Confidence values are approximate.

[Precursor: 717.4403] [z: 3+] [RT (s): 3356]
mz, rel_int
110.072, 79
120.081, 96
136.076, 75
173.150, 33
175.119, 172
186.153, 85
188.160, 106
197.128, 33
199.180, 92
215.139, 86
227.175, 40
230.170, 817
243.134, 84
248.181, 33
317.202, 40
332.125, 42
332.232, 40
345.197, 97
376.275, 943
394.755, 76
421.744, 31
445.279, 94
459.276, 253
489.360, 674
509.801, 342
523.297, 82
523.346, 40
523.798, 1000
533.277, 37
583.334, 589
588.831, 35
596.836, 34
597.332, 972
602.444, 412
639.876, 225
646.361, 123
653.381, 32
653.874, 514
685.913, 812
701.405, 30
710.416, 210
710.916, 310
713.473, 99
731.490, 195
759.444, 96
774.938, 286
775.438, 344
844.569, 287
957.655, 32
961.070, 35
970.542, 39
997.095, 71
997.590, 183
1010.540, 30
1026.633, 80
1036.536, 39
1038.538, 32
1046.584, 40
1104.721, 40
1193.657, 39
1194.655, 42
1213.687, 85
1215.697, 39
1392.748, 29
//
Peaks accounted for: {"imm F": 120.08, "internal IL-CO": 199.18, "internal LE-CO": 215.14, "internal IL": 227.18, "tag ion": 230.17, "internal LE": 243.13, "b1": 317.20, "y1": 376.28, "b3^2+": 394.76, "b4^2+": 459.28, "y2": 489.36, "b5^2+": 523.80, "b6^2+": 597.33, "y3": 602.44, "b7^2+": 653.87, "b8-H2O^2+": 701.41, "b8^2+": 710.42, "b8^2+ 13C": 710.92, "y4-H2O": 713.47, "y4": 731.49, "b9^2+": 774.94, "b9^2+ 13C": 775.44, "y5": 844.57, "y6": 957.66, "b5": 1046.58, "y7": 1104.72, "b6": 1193.66, "b6 13C": 1194.66}
Assignment: (+229.16)-SNK(+229.16)EEFILEILK(+229.16)
Posterior probability: 0.99
Runners-up: none
Molecular formula: C91[13C]12H171N18[15N]3O27; Precursor mass error: +1.1 ppm; Share of listed intensity explained: 67%; Bond coverage: 10 of 11; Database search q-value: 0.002; Protein's organism: Mus musculus; Peptide ends: one end was not made by the enzyme

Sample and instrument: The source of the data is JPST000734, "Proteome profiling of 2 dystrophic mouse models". Sample organism: Mus musculus. Sample details: strain: C57BL/6 background; material: tibialis anterior muscle; health: mixed: healthy and Duchenne muscular dystrophy models; multiplexed genotypes: wild type, mdx, mdx52 (3 mice each); fraction: IEF fraction 71. Peptides were generated by digestion with trypsin. Setup: Q Exactive, HCD.